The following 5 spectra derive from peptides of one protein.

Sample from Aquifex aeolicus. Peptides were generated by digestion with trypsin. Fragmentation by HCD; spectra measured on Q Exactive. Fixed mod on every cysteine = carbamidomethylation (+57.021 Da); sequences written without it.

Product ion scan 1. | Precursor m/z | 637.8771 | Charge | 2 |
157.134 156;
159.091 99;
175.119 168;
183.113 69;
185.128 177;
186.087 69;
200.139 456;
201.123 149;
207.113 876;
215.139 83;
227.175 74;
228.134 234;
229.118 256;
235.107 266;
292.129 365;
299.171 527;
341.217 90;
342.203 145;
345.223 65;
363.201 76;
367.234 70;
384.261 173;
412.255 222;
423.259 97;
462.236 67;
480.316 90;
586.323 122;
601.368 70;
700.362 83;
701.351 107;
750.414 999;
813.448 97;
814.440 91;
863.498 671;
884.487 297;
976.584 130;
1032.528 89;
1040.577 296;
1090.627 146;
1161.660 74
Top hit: LANLIIYEAVR 99%
Annotation:
m/z 157.13: a2
m/z 175.12: y1
m/z 185.13: b2
m/z 299.17: b3
m/z 341.22: int(NLI)
m/z 345.22: y3
m/z 384.26: a4
m/z 412.26: b4
m/z 750.41: y6
m/z 863.50: y7
m/z 976.58: y8
m/z 1090.63: y9
m/z 1161.66: y10
Looks chimeric with: SFGVAINYYIK (2+), giving b2 235.11, b3 292.13, y3 423.26, b5 462.24, y4 586.32, y5 700.36, y6 813.45, y7 884.49, y9 1040.58

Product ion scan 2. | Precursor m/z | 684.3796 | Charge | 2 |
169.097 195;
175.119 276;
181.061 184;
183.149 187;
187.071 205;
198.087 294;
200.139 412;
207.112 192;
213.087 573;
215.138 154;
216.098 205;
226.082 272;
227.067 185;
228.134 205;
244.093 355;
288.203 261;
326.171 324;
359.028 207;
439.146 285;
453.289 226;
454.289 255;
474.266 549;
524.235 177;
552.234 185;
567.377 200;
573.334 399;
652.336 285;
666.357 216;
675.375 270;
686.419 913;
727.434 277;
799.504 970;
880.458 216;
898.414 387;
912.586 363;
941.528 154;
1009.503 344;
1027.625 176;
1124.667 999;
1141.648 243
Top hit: QDPDIILVGEIR 99%
Annotation:
m/z 175.12: y1
m/z 187.07: int(GE)
m/z 213.09: int(DP)
m/z 216.10: a2
m/z 226.08: b2-H2O
m/z 227.07: b2-NH3
m/z 244.09: b2
m/z 288.20: y2
m/z 326.17: int(PDI)
m/z 439.15: b4-NH3
m/z 474.27: y4
m/z 552.23: b5-NH3
m/z 573.33: y5
m/z 675.38: prec-H2O++
m/z 686.42: y6
m/z 799.50: y7
m/z 912.59: y8
m/z 1124.67: y10

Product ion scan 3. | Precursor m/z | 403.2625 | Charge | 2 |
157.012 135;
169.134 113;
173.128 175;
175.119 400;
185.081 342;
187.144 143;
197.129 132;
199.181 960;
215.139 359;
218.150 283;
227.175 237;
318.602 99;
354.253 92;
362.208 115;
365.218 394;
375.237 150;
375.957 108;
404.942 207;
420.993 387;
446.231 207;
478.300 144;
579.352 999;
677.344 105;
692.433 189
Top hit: LLTLFAK 99%
Annotation:
m/z 187.14: int(LT-CO)
m/z 197.13: int(LT-H2O)
m/z 199.18: a2
m/z 215.14: int(LT)
m/z 218.15: y2
m/z 227.18: b2
m/z 362.21: int(TLF)
m/z 365.22: y3
m/z 478.30: y4
m/z 579.35: y5
m/z 692.43: y6

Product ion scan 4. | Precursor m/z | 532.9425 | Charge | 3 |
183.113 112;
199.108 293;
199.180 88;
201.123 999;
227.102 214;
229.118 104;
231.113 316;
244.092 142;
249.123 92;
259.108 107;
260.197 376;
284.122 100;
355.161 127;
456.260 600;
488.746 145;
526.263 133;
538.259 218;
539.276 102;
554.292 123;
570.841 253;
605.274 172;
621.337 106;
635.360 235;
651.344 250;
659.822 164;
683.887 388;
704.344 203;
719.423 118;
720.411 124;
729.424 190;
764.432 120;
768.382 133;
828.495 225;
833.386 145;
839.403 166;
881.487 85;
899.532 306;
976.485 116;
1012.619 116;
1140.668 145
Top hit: TAVHEILEVDDDIK 99%
Annotation:
m/z 260.20: y2
m/z 538.26: b5
m/z 554.29: b10++
m/z 605.27: y5
m/z 651.34: b6
m/z 704.34: y6
m/z 764.43: b7
m/z 833.39: y7
Looks chimeric with: DIPEGALAVSRPELK (3+), giving b2 229.12, y6 729.42, y7 828.50, y8 899.53, y9 1012.62, y11 1140.67

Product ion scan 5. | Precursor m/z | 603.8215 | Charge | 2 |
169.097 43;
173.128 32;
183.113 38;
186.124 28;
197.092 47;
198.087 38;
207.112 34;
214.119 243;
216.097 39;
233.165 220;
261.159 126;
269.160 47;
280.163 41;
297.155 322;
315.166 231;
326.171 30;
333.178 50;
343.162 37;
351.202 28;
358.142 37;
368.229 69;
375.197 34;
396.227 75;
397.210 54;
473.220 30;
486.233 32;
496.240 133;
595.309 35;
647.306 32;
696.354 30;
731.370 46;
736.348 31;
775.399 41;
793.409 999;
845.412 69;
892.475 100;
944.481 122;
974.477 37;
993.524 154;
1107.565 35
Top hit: VNTVPTVYGEK 99%
Annotation:
m/z 186.12: a2
m/z 197.09: b2-NH3
m/z 198.09: int(NT-H2O)
m/z 214.12: b2
m/z 216.10: int(NT)
m/z 297.16: b3-H2O
m/z 315.17: b3
m/z 333.18: y3
m/z 396.23: b4-H2O
m/z 397.21: y7++
m/z 496.24: y4
m/z 595.31: y5
m/z 647.31: int(PTVYGE)
m/z 696.35: y6
m/z 775.40: y7-H2O
m/z 793.41: y7
m/z 892.48: y8
m/z 993.52: y9
m/z 1107.57: y10

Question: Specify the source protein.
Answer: Type IV pilus assembly protein TapB (tapB, O67782).

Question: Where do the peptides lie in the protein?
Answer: LLTLFAK (9-15), LANLIIYEAVR (184-194), VNTVPTVYGEK (269-279), QDPDIILVGEIR (384-395), TAVHEILEVDDDIK (505-518).

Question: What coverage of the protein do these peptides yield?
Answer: Residues covered: 55; residues in the protein: 566; coverage: 10%.